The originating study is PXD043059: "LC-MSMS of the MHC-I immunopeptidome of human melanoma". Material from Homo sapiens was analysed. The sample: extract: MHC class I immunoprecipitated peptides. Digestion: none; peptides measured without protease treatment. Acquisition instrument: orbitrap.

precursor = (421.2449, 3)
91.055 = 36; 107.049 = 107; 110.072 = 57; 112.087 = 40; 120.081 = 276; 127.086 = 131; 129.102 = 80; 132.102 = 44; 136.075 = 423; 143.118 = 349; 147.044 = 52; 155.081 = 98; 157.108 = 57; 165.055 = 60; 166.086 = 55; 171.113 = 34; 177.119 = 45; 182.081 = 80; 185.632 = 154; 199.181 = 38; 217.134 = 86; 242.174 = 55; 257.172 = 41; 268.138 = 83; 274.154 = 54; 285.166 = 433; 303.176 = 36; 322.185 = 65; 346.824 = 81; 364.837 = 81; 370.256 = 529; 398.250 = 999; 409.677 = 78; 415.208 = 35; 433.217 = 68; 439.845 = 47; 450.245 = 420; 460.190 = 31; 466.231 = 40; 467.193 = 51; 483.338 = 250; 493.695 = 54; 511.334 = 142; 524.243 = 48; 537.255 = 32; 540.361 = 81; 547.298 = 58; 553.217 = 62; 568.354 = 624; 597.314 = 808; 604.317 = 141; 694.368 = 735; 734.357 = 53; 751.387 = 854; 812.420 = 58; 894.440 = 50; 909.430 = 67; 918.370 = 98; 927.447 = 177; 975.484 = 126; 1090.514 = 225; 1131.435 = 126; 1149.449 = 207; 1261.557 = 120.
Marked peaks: [(112.087, "immonium R-NH3"), (120.081, "immonium F"), (127.086, "internal GP-CO"), (143.118, "internal IG-CO"), (155.081, "internal GP"), (166.086, "y1+"), (171.113, "internal IG"), (257.172, "a2+"), (268.138, "b2-NH3+"), (285.166, "b2+"), (322.185, "y2+"), (370.256, "a3+"), (398.250, "b3+"), (433.217, "y3-NH3+"), (450.245, "y3+"), (483.338, "a4+"), (511.334, "b4+"), (540.361, "a5+"), (568.354, "b5+"), (597.314, "y4+"), (694.368, "y5+"), (734.357, "y6-NH3+"), (751.387, "y6+")]
Candidate: RQIIGPFQRF [99%]
PTMs: none
Elemental formula: C59H92N18O13
Precursor error: +3.0 ppm
Intensity explained: 67%
Measured neutral mass: 1260.713 Da
Stretches of unproven order: R1-Q2